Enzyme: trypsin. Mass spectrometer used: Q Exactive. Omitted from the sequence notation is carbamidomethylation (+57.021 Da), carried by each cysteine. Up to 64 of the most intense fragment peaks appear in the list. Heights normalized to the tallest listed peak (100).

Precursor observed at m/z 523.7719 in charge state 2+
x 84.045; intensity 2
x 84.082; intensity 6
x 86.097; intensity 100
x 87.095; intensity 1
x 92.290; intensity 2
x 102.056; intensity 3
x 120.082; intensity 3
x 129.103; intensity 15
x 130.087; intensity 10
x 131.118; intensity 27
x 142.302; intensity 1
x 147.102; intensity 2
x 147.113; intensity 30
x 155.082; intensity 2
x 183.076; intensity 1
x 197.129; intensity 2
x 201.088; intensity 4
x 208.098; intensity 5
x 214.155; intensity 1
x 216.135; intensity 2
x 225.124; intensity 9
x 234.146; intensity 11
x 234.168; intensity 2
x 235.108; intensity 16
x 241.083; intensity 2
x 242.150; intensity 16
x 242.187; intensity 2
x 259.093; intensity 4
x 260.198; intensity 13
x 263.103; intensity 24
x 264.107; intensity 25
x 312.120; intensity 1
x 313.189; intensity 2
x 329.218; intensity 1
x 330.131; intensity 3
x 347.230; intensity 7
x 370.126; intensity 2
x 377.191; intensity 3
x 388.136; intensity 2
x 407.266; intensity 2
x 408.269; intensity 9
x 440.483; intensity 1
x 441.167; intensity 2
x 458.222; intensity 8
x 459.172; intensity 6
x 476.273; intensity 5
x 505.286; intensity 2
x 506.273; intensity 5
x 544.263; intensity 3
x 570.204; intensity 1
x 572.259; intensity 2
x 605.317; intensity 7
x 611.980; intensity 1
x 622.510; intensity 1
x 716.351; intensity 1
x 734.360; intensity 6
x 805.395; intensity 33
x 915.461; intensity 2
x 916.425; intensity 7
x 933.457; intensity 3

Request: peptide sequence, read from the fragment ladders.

Precursor m/z 523.7719 at 2+ works out to 1045.529 Da neutral mass.

y-ion ladder, read starting at the C-terminus, from H2O plus a proton (19.018):
y1 147.113: +128.095 = K
y2 234.146: +87.033 = S
y3 347.230: +113.084 = L/I
y4 476.273: +129.043 = E
y5 605.317: +129.044 = E
y6 734.360: +129.043 = E
y7 805.395: +71.035 = A
y8 933.457: +128.062 = Q
How far from the last y ion to MH+? 113.08 = L/I

Series: b; read from: N-terminus; start: a proton (1.007):
b2 242.150: +241.143 = a gap that could be L/I + Q
b3 313.189: +71.039 = A

We match the spectrum to LQAEEELSK, calculated mass 1045.529 Da. The ladders do not distinguish L from I.

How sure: high, 99%
Peak identities: imm. L/I = 86.10, y7 = 805.40, y1 = 147.11, b2 = 242.15, y1-H2O = 129.10, y2 = 234.15, y1-NH3 = 130.09, b2-NH3 = 225.12, y8-H2O 2+ = 458.22, y3 = 347.23, y8-NH3 = 916.43, y5 = 605.32, int(AEEE) = 459.17, y6 = 734.36, imm. K-NH3 = 84.08, y4 = 476.27, int(EE) = 259.09, int(AE) = 201.09, y8 = 933.46, int(AEE) = 330.13, imm. E = 102.06, y2-H2O = 216.14, int(EE-H2O) = 241.08, int(EEE-H2O) = 370.13, int(EEE) = 388.14, imm. E-H2O = 84.05, b3 = 313.19, y6-H2O = 716.35, y3-H2O = 329.22, int(AE-H2O) = 183.08, int(AEE-H2O) = 312.12, a2 = 214.16